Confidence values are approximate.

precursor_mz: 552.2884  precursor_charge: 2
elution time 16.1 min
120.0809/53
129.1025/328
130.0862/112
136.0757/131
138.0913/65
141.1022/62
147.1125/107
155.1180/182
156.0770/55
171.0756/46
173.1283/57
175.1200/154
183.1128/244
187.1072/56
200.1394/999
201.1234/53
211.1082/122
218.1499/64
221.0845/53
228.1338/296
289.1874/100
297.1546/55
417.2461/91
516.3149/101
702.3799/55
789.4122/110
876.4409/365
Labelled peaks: 147.1125 = y1 +K; 218.1499 = y2 +A; 289.1874 = y3 +A; 417.2461 = y4 +Q; 516.3149 = y5 +V; 702.3799 = y7 +AD; 789.4122 = y8 +S; 876.4409 = y9 +S; 228.1338 = b2 +NL; 129.1025 = y1-18; 130.0862 = y1-17; 201.1234 = y2-17; 211.1082 = b2-17; 297.1546 = b3-18; 200.1394 = a2
Likeliest peptide: NLSSADVQAAK (confidence 0.99)
Modifications: none
Cleavages seen: 8 of 10
Protein match: Cytochrome b-c1 complex subunit 2, mitochondrial (Uqcrc2, Q9DB77)
Position in protein: 365-375
Organism: Mus musculus
Precursor neutral mass: 1102.562 Da
Peptide ends: one end was not made by the enzyme

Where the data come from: The sample originates from Mus musculus. Recorded for this sample: material: kidney mitochondrial membranes; genotype: Ndufs4 knockout (-/-); health: Leigh syndrome model; time: age 4-5 weeks. Digest: trypsin. Instrument: Q Exactive HF, HCD.